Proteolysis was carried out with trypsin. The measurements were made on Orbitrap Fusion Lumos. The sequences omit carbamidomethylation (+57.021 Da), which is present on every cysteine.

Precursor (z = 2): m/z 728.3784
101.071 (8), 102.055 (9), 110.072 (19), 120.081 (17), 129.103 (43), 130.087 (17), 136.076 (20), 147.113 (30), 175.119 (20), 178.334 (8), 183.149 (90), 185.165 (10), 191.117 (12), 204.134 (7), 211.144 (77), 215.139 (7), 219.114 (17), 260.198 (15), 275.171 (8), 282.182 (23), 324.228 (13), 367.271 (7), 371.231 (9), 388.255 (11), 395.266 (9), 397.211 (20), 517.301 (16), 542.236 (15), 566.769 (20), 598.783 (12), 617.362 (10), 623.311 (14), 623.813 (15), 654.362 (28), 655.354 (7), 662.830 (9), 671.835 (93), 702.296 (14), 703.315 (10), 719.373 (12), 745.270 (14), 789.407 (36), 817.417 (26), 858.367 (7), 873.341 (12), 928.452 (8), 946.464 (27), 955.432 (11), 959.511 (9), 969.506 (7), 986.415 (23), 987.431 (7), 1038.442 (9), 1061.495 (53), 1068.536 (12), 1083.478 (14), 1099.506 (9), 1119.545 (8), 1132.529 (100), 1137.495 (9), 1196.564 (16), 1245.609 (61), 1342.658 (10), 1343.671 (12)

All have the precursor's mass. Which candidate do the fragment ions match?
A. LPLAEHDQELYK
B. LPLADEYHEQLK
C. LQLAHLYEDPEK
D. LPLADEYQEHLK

LPLADEYHEQLK (B). How many b and y ions match? 11 for A, 19 for B, 3 for C and 17 for D.

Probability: 99%
Annotated peaks: 101.071 (imm(Q)), 102.055 (imm(E)), 110.072 (imm(H)), 129.103 (y1-H2O), 130.087 (y1-NH3), 136.076 (imm(Y)), 147.113 (y1), 183.149 (a2), 211.144 (b2), 260.198 (y2), 282.182 (int. PLA), 324.228 (b3), 367.271 (a4), 371.231 (y3-NH3), 388.255 (y3), 395.266 (b4), 397.211 (int. PLAD), 517.301 (y4), 566.769 (y9^2+), 598.783 (b10^2+), 623.311 (y10^2+), 623.813 (y10^2+ isotope), 654.362 (y5), 662.830 (y11-H2O^2+), 671.835 (y11^2+), 719.373 (p-H2O^2+), 817.417 (y6), 928.452 (y7-H2O), 946.464 (y7), 1061.495 (y8), 1132.529 (y9), 1196.564 (b10), 1245.609 (y10), 1342.658 (y11), 1343.671 (y11 isotope)